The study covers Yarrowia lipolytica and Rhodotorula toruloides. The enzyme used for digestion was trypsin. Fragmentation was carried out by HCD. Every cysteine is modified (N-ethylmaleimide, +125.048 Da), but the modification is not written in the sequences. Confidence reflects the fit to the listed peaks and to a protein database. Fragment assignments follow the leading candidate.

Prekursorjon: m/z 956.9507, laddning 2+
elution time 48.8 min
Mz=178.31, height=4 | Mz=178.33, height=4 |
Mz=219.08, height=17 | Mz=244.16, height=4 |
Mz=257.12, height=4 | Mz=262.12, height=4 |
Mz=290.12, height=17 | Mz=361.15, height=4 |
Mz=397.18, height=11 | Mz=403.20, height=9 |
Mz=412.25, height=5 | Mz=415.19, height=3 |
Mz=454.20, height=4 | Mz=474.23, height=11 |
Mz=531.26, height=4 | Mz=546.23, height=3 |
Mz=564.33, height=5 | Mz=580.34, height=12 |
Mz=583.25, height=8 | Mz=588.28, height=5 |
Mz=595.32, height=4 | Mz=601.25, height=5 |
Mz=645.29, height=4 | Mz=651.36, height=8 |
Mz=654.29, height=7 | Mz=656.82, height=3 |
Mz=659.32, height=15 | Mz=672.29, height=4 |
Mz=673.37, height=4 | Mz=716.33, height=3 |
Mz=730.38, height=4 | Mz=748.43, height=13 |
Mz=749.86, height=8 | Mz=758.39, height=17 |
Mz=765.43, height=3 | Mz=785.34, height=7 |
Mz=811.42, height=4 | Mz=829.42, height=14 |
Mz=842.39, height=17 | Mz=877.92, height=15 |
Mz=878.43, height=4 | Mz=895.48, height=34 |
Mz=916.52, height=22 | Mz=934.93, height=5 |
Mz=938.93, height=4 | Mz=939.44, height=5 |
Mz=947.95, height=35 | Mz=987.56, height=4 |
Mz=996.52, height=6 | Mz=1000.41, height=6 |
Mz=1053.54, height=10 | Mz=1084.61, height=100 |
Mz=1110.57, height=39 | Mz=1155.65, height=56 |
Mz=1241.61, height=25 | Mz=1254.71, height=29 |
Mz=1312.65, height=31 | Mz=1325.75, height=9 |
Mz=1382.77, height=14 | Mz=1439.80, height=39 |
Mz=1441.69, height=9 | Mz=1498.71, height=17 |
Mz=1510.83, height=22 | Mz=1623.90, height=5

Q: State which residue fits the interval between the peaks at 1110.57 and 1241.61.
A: A gap of 131.04 fits methionine (M), residue mass 131.04.

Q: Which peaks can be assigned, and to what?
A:
- int AGGA, 257.12
- b6-18, 397.18
- int GTPF, 403.20
- b6, 415.19
- b7-18, 454.20
- y4, 564.33
- b8-18, 583.25
- b8, 601.25
- y5, 651.36
- b9-18, 654.29
- y12^2, 656.82
- b9, 672.29
- y14^2, 749.86
- y17^2, 842.39
- y18^2, 877.92
- y7, 895.48
- precursor-18^2, 947.95
- y8, 996.52
- b13-18, 1000.41
- y9, 1053.54
- y10, 1110.57
- y11, 1241.61
- y12, 1312.65
- y13, 1441.69
- y14, 1498.71

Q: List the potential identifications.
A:
- GTAGGAGEAMGGTPFSNFRK | 99%

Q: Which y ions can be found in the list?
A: y4, y5, y7, y8, y9, y10, y11, y12, y13, y14, y17 and y18.